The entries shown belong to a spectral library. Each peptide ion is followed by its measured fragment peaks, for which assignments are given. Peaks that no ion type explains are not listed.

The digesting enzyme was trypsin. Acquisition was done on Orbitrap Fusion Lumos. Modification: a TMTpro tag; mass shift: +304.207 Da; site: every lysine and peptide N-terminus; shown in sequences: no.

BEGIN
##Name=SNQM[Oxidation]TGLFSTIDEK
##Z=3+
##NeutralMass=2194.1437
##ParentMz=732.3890
120.08:26 [immonium F];
305.21:11 [whole tag];
392.25:7 [b_1];
451.32:56 [y_1];
506.29:19 [b_2];
562.35:8 [y_2-H2O];
580.36:46 [y_2];
634.35:48 [b_3];
695.39:100 [y_3];
717.38:7 [b_4-CH4SO];
781.38:21 [b_4];
808.47:31 [y_4];
875.45:11 [b_6-CH4SO];
882.43:8 [b_5];
909.52:17 [y_5];
939.45:51 [b_6];
988.54:10 [b_7-CH4SO];
996.55:19 [y_6];
1024.54:6 [a_7];
1052.53:32 [b_7];
1143.62:8 [y_7]
END
Match probability: 0.99

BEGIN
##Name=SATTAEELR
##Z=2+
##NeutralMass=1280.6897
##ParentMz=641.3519
175.12:48 [y_1];
271.18:13 [y_2-NH3];
288.20:100 [y_2];
305.21:7 [whole tag];
392.25:18 [b_1];
417.25:30 [y_3];
463.28:12 [b_2];
564.33:19 [b_3];
617.32:9 [y_5];
632.35:24 [precursor-H2O^2];
647.37:14 [b_4-H2O];
665.38:28 [b_4];
718.38:7 [y_6];
736.41:30 [b_5];
819.42:13 [y_7];
837.47:7 [a_6];
865.46:47 [b_6];
890.46:17 [y_8];
966.50:8 [a_7];
994.50:65 [b_7]
END
Match probability: 0.99

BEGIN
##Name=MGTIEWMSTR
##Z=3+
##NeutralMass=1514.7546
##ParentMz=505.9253
159.09:36 [immonium W];
175.12:15 [y_1];
259.14:6 [y_2-NH3];
276.17:5 [y_2];
305.21:6 [whole tag];
332.15:10 [y_5-NH3^2];
346.17:7 [y_3-NH3];
363.20:41 [y_3];
408.26:5 [a_1];
436.25:23 [b_1];
477.21:5 [y_4-NH3];
493.28:32 [b_2];
494.24:64 [y_4];
566.33:23 [a_3];
576.31:36 [b_3-H2O];
594.32:100 [b_3];
679.41:10 [a_4];
680.32:75 [y_5];
689.40:7 [b_4-H2O];
707.41:27 [b_4];
791.35:15 [y_6-H2O];
809.36:44 [y_6];
836.45:29 [b_5]
END
Match probability: 0.99